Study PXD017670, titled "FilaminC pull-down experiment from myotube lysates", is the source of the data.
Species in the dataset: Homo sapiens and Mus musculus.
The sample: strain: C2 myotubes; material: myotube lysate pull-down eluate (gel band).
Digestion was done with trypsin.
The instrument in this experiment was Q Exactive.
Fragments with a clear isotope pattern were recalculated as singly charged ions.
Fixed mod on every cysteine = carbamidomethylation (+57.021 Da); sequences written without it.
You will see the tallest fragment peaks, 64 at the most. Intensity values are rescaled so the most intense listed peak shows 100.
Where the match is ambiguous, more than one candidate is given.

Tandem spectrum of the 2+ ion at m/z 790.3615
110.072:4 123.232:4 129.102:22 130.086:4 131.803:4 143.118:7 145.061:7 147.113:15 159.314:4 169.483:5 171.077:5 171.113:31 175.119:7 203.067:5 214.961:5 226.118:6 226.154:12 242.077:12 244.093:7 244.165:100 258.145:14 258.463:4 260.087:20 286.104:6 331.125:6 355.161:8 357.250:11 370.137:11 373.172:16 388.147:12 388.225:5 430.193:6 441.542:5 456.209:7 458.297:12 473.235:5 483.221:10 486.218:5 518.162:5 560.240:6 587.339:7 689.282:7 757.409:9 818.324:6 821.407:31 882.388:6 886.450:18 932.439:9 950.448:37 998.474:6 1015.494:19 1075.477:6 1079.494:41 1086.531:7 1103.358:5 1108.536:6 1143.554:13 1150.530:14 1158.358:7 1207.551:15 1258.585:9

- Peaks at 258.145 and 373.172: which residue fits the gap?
  The difference is 115.027, which corresponds to aspartate (D), residue mass 115.027.

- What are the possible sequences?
    LGSDGAEESM(+15.99)ETLPK (0.99)

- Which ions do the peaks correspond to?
  y(2)+ = 244.165 | y(9)+ = 1079.494 | y(8)+ = 950.448 | y(7)+ = 821.407 | b(2)+ = 171.113 | y(1)-H2O+ = 129.102 | int. GSD = 260.087 | y(9)-CH4SO+ = 1015.494 | y(8)-CH4SO+ = 886.450 | b(4)+ = 373.172 | y(11)+ = 1207.551 | y(1)+ = 147.113 | b(3)+ = 258.145 | y(10)+ = 1150.530 | y(11)-CH4SO+ = 1143.554 | int. GSD-H2O = 242.077 | y(2)-H2O+ = 226.154 | y(4)+ = 458.297 | y(3)+ = 357.250 | b(6)-H2O+ = 483.221 | y(12)-CH4SO+ = 1258.585 | y(7)-CH4SO+ = 757.409 | y(8)-H2O+ = 932.439 | b(4)-H2O+ = 355.161 | a(2)+ = 143.118 | int. GS = 145.061 | y(10)-CH4SO+ = 1086.531 | int. DGA = 244.093 | y(5)+ = 587.339 | b(5)+ = 430.193 | int. SDGA = 331.125 | int. SD = 203.067 | y(1)-NH3+ = 130.086

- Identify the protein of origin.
  Nucleolar RNA helicase 2 (Ddx21, Q9JIK5, Mus musculus), residues 11 to 25.